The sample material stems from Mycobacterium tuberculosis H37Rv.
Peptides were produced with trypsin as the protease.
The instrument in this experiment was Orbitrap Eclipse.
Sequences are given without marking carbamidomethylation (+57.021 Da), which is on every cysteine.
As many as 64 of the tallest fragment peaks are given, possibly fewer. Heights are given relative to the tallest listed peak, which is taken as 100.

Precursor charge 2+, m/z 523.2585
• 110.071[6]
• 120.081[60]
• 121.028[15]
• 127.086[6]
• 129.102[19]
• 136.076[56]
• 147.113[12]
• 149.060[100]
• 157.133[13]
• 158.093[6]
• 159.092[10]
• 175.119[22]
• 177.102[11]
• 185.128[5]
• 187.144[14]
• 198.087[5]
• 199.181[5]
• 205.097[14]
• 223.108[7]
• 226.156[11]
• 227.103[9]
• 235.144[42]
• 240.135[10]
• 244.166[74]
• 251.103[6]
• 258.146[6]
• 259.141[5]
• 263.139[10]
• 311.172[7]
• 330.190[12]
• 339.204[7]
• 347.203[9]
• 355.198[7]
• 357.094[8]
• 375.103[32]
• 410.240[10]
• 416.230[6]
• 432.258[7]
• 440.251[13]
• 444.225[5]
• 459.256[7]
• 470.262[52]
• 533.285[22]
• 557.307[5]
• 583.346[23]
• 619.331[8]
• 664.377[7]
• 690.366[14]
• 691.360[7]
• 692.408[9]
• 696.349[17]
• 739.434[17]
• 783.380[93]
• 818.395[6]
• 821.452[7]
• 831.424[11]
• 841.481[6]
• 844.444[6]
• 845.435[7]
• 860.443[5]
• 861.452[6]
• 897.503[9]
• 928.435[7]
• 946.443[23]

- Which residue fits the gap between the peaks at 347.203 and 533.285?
  The match is tryptophan (W): gap 186.082, residue mass 186.079.

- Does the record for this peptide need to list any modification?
  No modification to report.

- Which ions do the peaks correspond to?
  175.119 y_1 | 347.203 y_3 | 533.285 y_4 | 696.349 y_5 | 783.380 y_6 | 946.443 y_7 | 263.139 b_2 | 158.093 y_1-NH3 | 259.141 y_2-NH3 | 928.435 y_7-H2O | 235.144 a_2 | 136.076 imm(Y) | 159.092 imm(W)

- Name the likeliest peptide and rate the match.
  VYSYWATR, probability 99%
Probable second peptide in the scan: FGTGVLPEPK, charge 2, m/z 522.79; its peaks: 147.113 y_1 | 205.097 b_2 | 244.166 y_2 | 470.262 y_4 | 583.346 y_5 | 739.434 y_7 | 897.503 y_9